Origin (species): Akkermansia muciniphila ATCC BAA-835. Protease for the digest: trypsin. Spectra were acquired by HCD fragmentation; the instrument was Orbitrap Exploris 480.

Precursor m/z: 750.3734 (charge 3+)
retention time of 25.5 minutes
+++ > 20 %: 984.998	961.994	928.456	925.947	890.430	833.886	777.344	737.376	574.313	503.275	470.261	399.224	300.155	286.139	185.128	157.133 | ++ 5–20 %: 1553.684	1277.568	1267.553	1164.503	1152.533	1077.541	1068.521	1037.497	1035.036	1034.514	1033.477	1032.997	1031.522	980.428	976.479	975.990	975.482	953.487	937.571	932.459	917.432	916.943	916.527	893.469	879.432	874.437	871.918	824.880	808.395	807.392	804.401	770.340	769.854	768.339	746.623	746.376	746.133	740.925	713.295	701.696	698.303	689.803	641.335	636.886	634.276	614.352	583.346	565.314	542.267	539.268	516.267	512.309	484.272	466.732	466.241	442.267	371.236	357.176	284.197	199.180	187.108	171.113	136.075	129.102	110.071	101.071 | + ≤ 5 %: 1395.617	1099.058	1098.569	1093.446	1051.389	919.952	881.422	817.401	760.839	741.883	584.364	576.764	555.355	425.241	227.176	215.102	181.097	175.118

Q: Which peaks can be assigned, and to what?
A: y13²⁺ (777.34), y14²⁺ (833.89), b3 (300.16), y16²⁺ (925.95), y15²⁺ (890.43), b5 (470.26), y4 (503.28), y5 (574.31), int. ADV (286.14), y6 (737.38), b4 (399.22), b2 (185.13), a2 (157.13), int. ADVA (357.18), b6 (583.35), y7 (874.44), y8 (1037.50), y14-H2O²⁺ (824.88), y13-H2O²⁺ (768.34), int. DV-CO (187.11), y13 (1553.68), y18²⁺ (1033.00), y10 (1267.55), a5 (442.27), Imm-Y (136.08), y17²⁺ 13C (975.99), y9 (1152.53), int. VAI (284.20), Imm-H (110.07), y1-H2O (129.10), y10²⁺ (634.28), Imm-Q (101.07), y11-NH3²⁺ (689.80), y17²⁺ (975.48), int. VA (171.11), y11²⁺ (698.30), y16-H2O²⁺ (916.94), y16-NH3²⁺ (917.43), int. II-CO (199.18), y19²⁺ (1068.52), y11 (1395.62), int. DV (215.10), y15-H2O²⁺ (881.42), y9²⁺ (576.76), int. II (227.18)

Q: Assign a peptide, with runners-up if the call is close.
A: LADVAIIGTQDDYHYAPCRK, probability 99%
Likely co-fragmented peptide: QRQEVYQVLLEQRDHPTANEVYQR (4+), giving y1 (175.12), y3 (466.24), b4 (542.27), b5 (641.34), b6 (804.40), y6 (808.40), y7 (879.43), b7 (932.46), b8 (1031.52)